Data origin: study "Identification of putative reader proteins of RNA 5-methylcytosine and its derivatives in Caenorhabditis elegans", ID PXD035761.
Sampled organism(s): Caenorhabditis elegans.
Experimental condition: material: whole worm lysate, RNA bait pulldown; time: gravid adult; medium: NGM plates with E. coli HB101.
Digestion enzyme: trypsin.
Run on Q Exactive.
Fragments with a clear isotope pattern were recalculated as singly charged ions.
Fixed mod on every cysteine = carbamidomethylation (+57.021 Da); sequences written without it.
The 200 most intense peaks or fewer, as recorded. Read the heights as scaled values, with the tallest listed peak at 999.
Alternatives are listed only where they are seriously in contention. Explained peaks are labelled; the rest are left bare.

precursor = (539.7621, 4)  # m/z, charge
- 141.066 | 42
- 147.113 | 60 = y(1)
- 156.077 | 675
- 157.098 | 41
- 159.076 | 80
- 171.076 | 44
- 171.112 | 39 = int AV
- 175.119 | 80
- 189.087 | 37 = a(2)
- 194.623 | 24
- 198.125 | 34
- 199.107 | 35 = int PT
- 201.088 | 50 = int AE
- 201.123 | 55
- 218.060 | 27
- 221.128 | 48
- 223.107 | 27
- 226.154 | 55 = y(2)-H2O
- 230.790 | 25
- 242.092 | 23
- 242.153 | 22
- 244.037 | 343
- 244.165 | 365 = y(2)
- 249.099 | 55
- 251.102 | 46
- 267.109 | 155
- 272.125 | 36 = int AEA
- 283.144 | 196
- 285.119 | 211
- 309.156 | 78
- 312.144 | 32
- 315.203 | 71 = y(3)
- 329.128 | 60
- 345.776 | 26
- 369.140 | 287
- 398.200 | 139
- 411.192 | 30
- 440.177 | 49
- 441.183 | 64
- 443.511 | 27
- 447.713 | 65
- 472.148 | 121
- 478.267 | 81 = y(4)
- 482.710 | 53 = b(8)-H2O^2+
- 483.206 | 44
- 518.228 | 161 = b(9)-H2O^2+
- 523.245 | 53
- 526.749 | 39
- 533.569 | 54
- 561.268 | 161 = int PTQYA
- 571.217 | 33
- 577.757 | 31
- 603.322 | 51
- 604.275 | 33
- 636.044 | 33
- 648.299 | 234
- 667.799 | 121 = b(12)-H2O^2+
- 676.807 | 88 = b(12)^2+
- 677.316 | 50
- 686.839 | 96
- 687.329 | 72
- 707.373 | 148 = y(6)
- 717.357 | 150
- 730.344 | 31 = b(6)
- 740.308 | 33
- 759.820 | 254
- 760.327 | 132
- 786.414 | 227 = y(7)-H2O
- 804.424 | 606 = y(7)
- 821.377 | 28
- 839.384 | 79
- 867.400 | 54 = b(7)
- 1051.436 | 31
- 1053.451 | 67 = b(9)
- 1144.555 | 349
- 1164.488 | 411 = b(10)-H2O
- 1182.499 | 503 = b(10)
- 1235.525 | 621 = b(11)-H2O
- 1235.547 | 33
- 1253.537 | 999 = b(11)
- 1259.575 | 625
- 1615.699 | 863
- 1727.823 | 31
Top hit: ESDELRHN[+0.9840]AEAVPTQYAPK
Confidence: probable, 90%
Molecular formula: C92H142N26O34
Theoretical neutral mass: 2155.0182 Da
Intensity explained: 43%
Backbone bonds with an ion: 11 of 18
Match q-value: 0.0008
Protein's organism: Caenorhabditis elegans
Observed mass: 2155.019 Da